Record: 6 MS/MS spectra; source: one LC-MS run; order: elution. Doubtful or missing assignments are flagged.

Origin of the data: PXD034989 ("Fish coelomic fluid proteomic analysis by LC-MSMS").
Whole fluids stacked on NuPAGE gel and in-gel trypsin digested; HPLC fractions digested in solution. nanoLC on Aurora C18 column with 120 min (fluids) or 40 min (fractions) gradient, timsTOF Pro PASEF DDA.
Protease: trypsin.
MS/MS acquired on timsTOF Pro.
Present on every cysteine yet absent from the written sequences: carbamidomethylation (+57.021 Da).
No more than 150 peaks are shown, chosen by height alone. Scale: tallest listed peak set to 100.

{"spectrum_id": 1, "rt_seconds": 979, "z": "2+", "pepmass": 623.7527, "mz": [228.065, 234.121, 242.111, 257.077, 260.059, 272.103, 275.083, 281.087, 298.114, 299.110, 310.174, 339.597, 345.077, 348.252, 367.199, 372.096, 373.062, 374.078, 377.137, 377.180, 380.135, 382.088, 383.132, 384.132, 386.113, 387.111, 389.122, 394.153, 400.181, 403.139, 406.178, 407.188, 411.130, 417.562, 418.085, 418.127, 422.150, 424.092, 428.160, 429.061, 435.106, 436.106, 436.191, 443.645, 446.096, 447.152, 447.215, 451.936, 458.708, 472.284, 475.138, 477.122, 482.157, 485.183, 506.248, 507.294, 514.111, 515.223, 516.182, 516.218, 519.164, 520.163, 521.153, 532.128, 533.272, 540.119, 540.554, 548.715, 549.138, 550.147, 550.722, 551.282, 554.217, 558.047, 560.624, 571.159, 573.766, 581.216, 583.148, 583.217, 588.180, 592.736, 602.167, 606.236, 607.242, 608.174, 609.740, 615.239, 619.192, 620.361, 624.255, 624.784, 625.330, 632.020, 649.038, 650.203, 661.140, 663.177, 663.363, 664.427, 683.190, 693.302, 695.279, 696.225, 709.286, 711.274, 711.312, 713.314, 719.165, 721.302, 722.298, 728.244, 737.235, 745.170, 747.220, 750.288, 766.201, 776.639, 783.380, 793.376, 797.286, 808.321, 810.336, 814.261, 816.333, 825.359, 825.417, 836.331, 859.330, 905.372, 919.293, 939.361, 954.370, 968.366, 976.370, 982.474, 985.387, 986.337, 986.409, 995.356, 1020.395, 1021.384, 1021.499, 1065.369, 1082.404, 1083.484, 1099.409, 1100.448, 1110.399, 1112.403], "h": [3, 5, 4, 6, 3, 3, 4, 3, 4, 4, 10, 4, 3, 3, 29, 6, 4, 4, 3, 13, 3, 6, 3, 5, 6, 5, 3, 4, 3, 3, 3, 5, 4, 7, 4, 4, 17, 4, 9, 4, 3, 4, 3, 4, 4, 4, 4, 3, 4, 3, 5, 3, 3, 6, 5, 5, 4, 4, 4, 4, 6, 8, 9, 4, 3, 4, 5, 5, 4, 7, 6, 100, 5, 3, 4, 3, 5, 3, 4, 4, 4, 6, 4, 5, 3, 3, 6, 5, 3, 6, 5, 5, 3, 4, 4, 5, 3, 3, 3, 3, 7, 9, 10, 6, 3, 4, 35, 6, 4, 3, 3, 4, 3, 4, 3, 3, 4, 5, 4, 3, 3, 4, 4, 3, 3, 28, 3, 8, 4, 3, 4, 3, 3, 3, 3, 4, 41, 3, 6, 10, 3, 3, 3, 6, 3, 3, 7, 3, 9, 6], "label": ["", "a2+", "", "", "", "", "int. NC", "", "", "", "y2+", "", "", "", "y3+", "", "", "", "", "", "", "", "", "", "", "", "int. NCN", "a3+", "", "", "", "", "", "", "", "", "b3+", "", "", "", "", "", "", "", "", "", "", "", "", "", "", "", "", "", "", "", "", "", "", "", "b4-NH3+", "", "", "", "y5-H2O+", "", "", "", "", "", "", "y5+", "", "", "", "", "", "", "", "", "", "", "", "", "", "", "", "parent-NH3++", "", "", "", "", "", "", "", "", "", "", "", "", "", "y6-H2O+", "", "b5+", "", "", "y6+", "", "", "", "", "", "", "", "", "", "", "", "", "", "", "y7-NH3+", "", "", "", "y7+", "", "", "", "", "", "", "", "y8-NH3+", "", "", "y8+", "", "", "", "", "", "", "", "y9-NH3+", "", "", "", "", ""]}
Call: FNCNCPSGYK
Probability correct: 99%
Modified residues: only the fixed ones
Monoisotopic mass: 1245.4907 Da
Bonds covered: 6 of 9
Observed mass: 1245.491 Da

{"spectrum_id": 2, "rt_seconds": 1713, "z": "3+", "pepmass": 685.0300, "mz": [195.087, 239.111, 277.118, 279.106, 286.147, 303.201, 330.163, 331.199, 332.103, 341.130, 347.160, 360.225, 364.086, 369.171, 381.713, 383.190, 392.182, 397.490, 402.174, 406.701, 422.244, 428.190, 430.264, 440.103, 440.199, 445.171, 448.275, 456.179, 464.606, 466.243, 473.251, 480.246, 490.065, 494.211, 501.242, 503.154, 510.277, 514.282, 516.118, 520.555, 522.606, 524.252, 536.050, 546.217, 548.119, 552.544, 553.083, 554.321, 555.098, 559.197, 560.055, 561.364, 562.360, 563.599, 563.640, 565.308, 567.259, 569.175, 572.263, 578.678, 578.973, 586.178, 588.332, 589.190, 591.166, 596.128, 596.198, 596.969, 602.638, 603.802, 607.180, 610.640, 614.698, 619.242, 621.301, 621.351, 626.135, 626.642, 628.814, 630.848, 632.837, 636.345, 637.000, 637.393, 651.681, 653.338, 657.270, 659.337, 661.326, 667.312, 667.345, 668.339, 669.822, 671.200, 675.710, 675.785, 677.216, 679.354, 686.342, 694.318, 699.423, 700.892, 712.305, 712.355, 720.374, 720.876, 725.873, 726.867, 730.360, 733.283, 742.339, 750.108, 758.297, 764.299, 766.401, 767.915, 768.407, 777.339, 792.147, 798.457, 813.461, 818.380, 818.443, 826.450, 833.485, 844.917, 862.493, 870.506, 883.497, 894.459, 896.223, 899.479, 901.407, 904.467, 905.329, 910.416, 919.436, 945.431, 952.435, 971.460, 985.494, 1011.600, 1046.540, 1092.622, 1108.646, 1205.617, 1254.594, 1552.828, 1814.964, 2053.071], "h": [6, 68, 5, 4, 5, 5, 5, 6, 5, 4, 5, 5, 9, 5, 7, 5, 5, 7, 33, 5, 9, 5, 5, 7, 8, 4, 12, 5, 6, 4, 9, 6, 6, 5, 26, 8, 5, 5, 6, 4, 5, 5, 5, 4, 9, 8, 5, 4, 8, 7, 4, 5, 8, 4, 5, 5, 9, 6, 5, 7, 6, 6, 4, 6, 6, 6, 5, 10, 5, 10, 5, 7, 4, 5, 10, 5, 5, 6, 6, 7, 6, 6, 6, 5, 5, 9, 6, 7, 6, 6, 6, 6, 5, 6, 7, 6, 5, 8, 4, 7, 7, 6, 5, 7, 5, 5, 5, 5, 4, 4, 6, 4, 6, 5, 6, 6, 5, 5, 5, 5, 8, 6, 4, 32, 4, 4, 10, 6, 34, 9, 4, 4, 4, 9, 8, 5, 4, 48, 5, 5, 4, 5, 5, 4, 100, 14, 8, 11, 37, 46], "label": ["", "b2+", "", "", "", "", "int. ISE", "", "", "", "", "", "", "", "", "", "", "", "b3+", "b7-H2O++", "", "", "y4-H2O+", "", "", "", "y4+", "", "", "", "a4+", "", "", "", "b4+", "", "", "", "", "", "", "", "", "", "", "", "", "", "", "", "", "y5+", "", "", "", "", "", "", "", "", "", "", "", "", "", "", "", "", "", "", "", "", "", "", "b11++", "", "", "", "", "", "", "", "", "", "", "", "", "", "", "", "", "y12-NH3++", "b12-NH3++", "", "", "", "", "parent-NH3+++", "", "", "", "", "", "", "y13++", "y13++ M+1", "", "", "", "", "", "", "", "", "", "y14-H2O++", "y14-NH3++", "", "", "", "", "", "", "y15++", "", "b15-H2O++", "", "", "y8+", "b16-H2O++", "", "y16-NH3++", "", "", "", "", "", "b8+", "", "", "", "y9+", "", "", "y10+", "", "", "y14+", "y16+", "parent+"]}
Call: THYVISEDPKANHITVTK
Probability correct: 90%
Modified residues: none
Monoisotopic mass: 2052.0640 Da
Bonds covered: 10 of 17
Observed mass: 2052.068 Da

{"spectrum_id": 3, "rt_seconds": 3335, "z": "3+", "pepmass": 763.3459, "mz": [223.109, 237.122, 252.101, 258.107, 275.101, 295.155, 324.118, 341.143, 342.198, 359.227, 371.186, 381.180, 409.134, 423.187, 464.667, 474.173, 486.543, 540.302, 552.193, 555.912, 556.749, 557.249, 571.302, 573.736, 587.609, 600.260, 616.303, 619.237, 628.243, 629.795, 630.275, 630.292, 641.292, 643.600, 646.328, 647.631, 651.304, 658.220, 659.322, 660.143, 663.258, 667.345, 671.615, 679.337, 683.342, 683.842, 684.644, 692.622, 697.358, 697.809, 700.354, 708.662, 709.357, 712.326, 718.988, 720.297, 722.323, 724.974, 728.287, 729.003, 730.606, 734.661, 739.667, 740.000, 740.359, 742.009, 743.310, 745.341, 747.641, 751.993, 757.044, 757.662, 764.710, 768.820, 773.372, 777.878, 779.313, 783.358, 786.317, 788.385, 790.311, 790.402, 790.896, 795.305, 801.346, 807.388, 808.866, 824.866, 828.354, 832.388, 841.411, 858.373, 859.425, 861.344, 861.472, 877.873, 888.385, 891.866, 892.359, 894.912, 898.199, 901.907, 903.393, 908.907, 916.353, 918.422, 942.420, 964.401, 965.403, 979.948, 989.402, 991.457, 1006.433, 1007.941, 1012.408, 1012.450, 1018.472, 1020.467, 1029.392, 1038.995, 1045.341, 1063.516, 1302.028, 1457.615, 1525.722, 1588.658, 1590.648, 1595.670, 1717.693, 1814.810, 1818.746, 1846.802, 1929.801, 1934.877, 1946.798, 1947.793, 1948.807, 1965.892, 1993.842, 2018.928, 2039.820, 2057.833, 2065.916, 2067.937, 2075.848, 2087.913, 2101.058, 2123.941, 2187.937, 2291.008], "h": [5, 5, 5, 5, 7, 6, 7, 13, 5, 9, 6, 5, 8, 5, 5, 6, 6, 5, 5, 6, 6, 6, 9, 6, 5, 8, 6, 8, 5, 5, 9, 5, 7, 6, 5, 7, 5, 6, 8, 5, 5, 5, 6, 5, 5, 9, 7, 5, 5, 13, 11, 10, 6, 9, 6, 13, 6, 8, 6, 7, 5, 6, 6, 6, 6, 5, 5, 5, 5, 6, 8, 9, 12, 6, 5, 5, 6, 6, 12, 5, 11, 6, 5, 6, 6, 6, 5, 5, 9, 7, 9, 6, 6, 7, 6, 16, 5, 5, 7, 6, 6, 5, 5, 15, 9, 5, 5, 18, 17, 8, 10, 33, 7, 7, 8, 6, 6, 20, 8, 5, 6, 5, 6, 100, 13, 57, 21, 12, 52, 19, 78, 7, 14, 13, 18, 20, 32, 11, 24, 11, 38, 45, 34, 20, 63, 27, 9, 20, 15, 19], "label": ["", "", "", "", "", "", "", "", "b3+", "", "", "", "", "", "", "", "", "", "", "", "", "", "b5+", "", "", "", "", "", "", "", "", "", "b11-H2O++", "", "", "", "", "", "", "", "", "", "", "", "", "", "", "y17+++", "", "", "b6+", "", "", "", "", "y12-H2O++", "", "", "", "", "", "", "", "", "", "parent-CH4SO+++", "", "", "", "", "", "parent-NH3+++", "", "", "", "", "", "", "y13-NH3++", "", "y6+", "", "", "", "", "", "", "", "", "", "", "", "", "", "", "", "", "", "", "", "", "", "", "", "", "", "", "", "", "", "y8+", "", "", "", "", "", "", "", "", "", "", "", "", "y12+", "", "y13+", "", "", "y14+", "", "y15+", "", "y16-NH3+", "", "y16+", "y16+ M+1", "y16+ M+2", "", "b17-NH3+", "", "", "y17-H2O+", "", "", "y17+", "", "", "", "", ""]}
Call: VLEQTEMPSFHAQYM[Oxidation]DSMK
Probability correct: 55%
Close rivals: VLEQTEMPSFHAQYMDSM[Oxidation]K, probability 35%
These differ only in where the modification sits.
Observed mass: 2287.016 Da

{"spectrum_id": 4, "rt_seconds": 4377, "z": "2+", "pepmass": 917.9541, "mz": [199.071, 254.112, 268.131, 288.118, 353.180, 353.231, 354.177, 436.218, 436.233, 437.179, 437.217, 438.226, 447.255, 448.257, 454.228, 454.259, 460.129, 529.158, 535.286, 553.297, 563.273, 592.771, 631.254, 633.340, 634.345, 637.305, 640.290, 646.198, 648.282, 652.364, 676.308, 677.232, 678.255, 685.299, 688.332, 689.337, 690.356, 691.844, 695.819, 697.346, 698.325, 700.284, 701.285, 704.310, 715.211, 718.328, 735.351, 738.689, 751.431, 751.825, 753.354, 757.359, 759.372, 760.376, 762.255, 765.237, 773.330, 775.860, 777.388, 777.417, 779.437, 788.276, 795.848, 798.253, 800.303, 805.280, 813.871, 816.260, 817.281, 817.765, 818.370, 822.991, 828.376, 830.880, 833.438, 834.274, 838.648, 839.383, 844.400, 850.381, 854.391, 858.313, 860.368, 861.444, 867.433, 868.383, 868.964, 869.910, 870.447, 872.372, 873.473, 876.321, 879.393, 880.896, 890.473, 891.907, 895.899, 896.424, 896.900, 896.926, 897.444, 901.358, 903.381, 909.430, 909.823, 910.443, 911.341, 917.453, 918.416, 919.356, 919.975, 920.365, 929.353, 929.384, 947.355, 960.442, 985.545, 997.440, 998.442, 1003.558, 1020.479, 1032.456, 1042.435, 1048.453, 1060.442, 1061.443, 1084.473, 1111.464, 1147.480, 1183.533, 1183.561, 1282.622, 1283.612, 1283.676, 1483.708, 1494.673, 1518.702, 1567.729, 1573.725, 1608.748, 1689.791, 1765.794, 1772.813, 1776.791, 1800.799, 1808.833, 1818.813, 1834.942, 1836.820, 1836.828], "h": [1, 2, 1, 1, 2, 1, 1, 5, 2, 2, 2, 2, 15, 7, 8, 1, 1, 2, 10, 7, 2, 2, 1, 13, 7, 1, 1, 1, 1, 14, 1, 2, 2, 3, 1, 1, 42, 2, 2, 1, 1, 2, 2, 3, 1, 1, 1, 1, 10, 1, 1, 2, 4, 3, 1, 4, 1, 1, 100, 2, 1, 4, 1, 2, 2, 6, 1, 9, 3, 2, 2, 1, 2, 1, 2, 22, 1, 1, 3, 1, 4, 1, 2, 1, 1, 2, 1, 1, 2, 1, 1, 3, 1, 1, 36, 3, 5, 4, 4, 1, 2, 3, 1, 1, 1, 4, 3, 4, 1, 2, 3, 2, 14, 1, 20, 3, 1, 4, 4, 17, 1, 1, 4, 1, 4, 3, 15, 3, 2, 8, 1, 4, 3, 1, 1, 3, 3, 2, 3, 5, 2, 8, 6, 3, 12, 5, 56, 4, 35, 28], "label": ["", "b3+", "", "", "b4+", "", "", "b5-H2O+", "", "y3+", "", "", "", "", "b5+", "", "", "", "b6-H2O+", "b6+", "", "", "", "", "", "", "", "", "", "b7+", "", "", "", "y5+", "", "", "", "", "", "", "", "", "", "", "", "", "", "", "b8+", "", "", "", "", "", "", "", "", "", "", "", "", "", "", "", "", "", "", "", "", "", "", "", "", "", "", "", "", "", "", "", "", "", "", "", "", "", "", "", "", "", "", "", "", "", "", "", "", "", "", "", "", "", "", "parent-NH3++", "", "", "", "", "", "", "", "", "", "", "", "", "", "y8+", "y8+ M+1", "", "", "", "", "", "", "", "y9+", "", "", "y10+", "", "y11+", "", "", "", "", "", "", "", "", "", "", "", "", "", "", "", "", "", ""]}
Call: [Gln->pyro-Glu]-QAAVTVVVSSPQTFDM[Oxidation]R
Probability correct: 90%
Modified residues: cyclisation to pyroglutamate on the N-terminus and oxidation on M16
Monoisotopic mass: 1833.8931 Da
Bonds covered: 9 of 16
Observed mass: 1833.894 Da

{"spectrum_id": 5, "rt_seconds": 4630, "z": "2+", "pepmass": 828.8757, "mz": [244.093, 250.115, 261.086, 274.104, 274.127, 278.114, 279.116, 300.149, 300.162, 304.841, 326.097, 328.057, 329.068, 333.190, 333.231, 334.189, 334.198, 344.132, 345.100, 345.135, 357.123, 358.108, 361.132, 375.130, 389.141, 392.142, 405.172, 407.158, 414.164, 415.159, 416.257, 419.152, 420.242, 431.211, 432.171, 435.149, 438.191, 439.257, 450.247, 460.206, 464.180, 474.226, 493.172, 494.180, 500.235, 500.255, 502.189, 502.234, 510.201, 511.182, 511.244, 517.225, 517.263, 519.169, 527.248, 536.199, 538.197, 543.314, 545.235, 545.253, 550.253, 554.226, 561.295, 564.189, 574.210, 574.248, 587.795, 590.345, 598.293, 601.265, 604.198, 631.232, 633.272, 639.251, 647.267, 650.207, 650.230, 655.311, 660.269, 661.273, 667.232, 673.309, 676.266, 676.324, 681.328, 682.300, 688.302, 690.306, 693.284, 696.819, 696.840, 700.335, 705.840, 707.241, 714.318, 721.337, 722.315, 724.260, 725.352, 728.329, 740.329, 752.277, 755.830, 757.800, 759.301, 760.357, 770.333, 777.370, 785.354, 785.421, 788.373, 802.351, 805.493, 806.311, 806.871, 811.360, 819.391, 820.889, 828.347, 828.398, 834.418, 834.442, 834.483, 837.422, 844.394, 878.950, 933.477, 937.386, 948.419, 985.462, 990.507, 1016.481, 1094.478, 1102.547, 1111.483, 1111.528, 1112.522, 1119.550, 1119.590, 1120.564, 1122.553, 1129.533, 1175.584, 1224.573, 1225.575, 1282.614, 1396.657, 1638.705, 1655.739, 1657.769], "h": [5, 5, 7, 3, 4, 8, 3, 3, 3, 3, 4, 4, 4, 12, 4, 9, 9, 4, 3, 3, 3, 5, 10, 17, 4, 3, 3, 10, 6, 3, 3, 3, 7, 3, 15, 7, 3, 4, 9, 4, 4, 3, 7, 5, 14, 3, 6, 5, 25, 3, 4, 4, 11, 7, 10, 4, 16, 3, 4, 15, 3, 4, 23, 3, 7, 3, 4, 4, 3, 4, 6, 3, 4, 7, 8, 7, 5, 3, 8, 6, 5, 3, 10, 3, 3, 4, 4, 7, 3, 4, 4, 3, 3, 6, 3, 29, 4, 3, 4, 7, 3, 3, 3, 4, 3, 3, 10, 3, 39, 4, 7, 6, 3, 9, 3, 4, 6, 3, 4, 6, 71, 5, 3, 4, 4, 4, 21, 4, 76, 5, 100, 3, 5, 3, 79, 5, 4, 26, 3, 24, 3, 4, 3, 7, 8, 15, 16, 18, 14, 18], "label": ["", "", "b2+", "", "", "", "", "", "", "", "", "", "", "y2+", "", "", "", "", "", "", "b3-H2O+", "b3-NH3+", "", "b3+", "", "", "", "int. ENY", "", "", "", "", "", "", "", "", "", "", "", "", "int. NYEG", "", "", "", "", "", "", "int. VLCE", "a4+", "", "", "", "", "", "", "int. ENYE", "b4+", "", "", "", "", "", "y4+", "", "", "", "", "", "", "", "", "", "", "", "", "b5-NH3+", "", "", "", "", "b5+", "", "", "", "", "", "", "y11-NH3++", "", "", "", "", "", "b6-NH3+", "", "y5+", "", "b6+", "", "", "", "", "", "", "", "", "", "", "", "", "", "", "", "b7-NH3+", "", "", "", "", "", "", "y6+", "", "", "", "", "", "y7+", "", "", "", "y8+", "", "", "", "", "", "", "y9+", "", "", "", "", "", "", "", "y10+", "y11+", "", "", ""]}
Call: MENYEGVLCEVWK
Probability correct: 99%
Modified residues: only the fixed ones
Monoisotopic mass: 1655.7324 Da
Bonds covered: 9 of 12
Observed mass: 1655.737 Da
Probable co-eluting peptide: ASSGEIYYGYDGAFR, 2+, precursor 828.37. Ions: b5+ (432.17), y4+ (450.25), b6+ (545.25), y7+ (785.35), y8+ (948.42), y9+ (1111.48), y10+ (1224.57)

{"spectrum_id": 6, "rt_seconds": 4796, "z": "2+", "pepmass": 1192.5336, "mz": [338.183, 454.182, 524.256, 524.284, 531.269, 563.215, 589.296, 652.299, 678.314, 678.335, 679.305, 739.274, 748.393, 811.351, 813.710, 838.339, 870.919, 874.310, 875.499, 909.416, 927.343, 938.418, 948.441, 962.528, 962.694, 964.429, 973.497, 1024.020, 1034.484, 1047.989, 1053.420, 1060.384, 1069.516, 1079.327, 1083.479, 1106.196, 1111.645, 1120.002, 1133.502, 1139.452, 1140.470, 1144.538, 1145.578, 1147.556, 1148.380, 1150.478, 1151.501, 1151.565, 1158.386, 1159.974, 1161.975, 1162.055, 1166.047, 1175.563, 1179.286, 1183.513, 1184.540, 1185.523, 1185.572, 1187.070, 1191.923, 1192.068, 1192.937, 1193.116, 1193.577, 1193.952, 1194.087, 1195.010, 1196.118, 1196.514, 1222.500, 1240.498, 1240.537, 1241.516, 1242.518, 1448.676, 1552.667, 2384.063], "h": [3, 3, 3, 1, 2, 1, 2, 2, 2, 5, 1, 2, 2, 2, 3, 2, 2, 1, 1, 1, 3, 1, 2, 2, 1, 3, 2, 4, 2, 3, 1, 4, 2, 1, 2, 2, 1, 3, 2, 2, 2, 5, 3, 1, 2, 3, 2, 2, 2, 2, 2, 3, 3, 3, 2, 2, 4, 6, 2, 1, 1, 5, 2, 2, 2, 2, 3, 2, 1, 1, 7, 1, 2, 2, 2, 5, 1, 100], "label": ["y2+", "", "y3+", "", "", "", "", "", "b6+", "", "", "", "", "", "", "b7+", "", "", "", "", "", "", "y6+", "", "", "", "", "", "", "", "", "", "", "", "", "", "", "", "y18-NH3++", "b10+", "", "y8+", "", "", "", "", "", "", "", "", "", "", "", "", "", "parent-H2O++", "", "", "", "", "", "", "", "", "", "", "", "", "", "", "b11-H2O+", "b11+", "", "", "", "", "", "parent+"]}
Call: TGYVQECVDSTPVNYFWYR
Probability correct: 90%
Modified residues: only the fixed ones
Monoisotopic mass: 2383.0579 Da
Bonds covered: 7 of 18
Observed mass: 2383.053 Da